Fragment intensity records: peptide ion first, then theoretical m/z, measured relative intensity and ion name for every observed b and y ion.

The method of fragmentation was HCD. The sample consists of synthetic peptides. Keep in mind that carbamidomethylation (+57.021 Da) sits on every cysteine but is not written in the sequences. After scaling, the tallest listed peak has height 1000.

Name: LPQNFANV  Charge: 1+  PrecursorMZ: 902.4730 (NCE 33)
211.144	532 (b2)
232.129	277 (y2)
303.166	106 (y3)
339.203	447 (b3)
453.246	1000 (b4)
600.314	787 (b5)
671.351	426 (b6)
785.394	192 (b7)
789.389	532 (y7)

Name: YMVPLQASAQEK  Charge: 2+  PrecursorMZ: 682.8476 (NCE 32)
147.113	40 (y1)
276.155	20 (y2)
295.111	1000 (b2)
394.180	60 (b3)
404.214	40 (y3)
437.735	10 (y8++)
475.251	60 (y4)
486.261	410 (y9++)
535.796	110 (y10++)
562.283	120 (y5)
633.320	210 (y6)
732.375	30 (b6)
761.379	190 (y7)
874.463	100 (y8)
971.516	800 (y9)
1070.584	90 (y10)

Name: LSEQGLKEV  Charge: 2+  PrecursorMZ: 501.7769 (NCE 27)
118.086	220 (y1)
201.123	650 (b2)
247.129	100 (y2)
330.166	70 (b3)
337.198	30 (y6++)
375.224	480 (y3)
378.716	20 (b7++)
401.719	330 (y7++)
443.237	240 (b8++)
445.235	90 (y8++)
458.225	130 (b4)
488.308	90 (y4)
515.246	130 (b5)
545.329	630 (y5)
628.330	180 (b6)
673.388	320 (y6)
756.425	120 (b7)
802.430	860 (y7)
885.468	330 (b8)
889.463	1000 (y8)